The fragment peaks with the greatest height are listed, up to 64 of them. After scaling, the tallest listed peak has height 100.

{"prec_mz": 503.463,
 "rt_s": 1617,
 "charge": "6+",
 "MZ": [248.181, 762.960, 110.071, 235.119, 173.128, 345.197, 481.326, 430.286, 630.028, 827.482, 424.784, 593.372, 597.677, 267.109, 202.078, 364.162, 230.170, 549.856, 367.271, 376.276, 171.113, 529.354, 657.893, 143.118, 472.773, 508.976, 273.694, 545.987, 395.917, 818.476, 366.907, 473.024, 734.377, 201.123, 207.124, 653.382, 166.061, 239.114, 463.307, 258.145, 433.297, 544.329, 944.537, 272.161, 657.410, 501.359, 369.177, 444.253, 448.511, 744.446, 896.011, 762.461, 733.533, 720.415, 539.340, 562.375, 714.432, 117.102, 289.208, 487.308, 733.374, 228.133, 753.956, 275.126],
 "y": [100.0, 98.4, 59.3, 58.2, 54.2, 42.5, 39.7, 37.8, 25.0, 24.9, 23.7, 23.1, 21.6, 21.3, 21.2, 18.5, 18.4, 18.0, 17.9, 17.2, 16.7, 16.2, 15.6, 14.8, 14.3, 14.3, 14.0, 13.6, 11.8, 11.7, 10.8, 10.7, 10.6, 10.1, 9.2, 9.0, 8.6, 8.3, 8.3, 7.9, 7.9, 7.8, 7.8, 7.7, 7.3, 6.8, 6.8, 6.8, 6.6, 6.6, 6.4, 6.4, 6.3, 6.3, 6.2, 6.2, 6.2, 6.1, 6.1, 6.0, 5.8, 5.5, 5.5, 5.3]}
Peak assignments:
y1 +K[TMT6plex] 376.276
y2 +K[TMT6plex] 733.533
y2++ 367.271
y3++ +D 424.784
y4++ +I 481.326
y5++ +H 549.856
y5+++ 366.907
y6++ +S 593.372
y6+++ 395.917
y7++ +E 657.893
y8++ +L 714.432
y9++ +P 762.960
y9+++ 508.976
y10++ +E 827.482
y11++ +H 896.011
y11+++ 597.677
y12++ +P 944.537
y12+++ 630.028
y15+++ +GLT 720.415
b2 +[TMT6plex]-IS 430.286
b3 +V 529.354
b4 +Q 657.410
b5 +S 744.446
y9-H2O++ 753.956
y10-H2O++ 818.476
a3 501.359
int. IG-CO 143.118
int. IG 171.113
int. SI-CO 173.128
int. SI 201.123
int. PH-CO 207.124
int. VQ 228.133
int. PH 235.119
int. HE-CO 239.114
int. SIG 258.145
int. HE 267.109
int. GLT 272.161
int. PHE 364.162
immonium H 110.071
tag ion 230.170
Potential peptides: {"[TMT6plex]-ISVQSIGLTPHEPLESHIDK[TMT6plex]K[TMT6plex]": "99%"}
Mods: a TMT 6/10/11-plex tag on the N-terminus, a TMT 6/10/11-plex tag on K20 and a TMT 6/10/11-plex tag on K21; Elemental formula: C127[13C]12H230N31[15N]3O39; Backbone bonds with an ion: 17 of 20; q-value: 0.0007; Source protein: Ribosome-associated translation inhibitor RaiA (EU348_02205, A0A411DI38); Precursor neutral mass: 3014.734 Da; Stretches of unproven order: I1-S2, G7-T9

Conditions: Sample organism: Chryseobacterium sp. P567. Sample conditions: strain: WX1; material: cells; time: 24 h; medium: doxycycline degradation medium. Proteins were cut into peptides with trypsin. MS instrument: Orbitrap Exploris 480 | fragmentation: HCD.